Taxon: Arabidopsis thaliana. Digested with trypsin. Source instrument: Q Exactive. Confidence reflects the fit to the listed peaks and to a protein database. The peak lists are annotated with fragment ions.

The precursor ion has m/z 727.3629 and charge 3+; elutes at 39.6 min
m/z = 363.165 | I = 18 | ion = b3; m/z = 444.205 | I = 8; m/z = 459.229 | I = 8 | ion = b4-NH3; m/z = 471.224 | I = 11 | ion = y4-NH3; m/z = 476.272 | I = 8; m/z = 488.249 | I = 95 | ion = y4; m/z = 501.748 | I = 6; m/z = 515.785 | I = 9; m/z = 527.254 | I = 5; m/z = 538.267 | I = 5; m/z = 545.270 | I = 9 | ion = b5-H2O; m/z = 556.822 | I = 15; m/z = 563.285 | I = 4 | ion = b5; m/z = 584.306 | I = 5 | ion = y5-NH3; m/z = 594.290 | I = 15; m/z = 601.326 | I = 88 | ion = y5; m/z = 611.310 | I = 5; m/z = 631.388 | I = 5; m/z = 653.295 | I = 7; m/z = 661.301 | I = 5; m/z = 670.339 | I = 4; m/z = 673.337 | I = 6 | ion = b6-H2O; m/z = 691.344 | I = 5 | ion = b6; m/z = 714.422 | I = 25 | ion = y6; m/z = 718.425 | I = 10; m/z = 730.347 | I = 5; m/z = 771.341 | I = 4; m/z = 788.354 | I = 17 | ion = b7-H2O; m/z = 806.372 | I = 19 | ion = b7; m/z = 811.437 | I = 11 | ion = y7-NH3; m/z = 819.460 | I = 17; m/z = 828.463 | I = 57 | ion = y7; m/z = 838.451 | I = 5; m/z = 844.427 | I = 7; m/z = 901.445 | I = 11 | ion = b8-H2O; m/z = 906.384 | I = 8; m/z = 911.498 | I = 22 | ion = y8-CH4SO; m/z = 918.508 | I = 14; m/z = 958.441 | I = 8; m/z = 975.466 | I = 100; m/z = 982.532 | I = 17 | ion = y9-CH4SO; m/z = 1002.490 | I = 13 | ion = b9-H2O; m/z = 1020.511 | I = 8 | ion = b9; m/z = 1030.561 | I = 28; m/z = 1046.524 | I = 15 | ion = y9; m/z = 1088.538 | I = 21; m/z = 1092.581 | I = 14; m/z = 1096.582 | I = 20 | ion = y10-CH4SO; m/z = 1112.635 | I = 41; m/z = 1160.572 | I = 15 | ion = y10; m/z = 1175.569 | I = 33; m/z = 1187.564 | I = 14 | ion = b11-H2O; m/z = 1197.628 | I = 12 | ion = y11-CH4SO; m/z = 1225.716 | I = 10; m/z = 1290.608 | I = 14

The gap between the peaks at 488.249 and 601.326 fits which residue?
The observed gap, 113.077, agrees with the residue mass of leucine or isoleucine (L/I), 113.084.

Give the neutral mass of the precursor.
That works out to 2179.067 Da: (m/z − 1.00728) × 3.

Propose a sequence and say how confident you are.
  QAYLSQDLTNAM[Oxidation]NILPESR (secure)

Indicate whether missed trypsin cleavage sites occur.
Missed sites: 0.